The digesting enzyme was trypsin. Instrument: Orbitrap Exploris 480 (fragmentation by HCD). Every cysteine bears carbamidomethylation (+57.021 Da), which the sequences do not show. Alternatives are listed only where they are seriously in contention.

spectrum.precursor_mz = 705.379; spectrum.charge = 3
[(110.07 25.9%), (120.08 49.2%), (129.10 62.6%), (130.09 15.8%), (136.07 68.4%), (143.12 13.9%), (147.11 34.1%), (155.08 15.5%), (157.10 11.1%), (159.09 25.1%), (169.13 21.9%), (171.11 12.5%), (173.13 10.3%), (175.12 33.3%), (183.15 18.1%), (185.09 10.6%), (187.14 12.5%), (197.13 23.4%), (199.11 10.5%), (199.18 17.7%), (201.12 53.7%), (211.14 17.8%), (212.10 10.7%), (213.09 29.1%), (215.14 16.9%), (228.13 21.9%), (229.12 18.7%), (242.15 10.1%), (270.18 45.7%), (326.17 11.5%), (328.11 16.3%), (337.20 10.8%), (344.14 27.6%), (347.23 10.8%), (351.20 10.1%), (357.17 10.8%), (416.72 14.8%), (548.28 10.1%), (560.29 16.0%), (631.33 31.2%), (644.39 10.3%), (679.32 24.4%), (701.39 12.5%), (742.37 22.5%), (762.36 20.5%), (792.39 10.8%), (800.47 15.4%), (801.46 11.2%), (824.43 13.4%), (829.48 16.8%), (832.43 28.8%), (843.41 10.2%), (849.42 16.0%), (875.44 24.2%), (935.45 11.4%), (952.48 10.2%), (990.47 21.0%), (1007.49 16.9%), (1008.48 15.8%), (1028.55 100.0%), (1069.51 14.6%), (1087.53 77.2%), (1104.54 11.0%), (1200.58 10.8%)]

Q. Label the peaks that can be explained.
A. 175.12 (y1), 560.29 (y5), 631.33 (y6), 762.36 (y7), 875.44 (y8), 990.47 (y9), 1087.53 (y10), 701.39 (b6), 351.20 (b6++), 800.47 (b7), 1069.51 (y10-H2O), 326.17 (internal PDL), 136.07 (imm(Y)), 159.09 (imm(W))

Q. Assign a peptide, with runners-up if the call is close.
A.
* VYKNPVVVQPDLMAGWAAR, high